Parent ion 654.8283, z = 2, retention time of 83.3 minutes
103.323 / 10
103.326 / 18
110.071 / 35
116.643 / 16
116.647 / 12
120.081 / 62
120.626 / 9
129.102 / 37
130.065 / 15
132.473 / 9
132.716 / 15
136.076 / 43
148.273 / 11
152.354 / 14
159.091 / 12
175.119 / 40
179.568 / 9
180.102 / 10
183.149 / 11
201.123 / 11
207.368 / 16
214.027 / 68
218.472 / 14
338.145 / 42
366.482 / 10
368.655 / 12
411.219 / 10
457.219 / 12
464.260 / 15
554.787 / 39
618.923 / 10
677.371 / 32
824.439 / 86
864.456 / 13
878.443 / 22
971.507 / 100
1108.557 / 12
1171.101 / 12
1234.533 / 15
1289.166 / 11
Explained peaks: 175.119 -> y_1 +R; 464.260 -> y_4 +AAF; 677.371 -> y_6 +NV; 824.439 -> y_7 +F; 971.507 -> y_8 +F; 1108.557 -> y_9 +H; 554.787 -> y_9 2+; 338.145 -> b_3 +AEH; 110.071 -> imm(H); 120.081 -> imm(F)
Best candidate: AEHFFNVAAFR
Assignment confidence: 0.99
Molecular formula: C62H85N17O15
Monoisotopic mass: 1307.6411 Da
Intensity explained: 49%
Bond coverage: 6 of 10
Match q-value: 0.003
Precursor neutral mass: 1307.642 Da
Stretches of unproven order: A1-E2, N6-V7, A8-F10

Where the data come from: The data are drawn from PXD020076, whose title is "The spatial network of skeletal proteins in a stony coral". Material from Stylophora pistillata was analysed. Recorded for this sample: material: skeleton (cleaned skeletal powder); treatment: BS3 cross-linking; extract: EDTA-soluble skeletal organic matrix. Protease used: trypsin. Spectra from Q Exactive HF.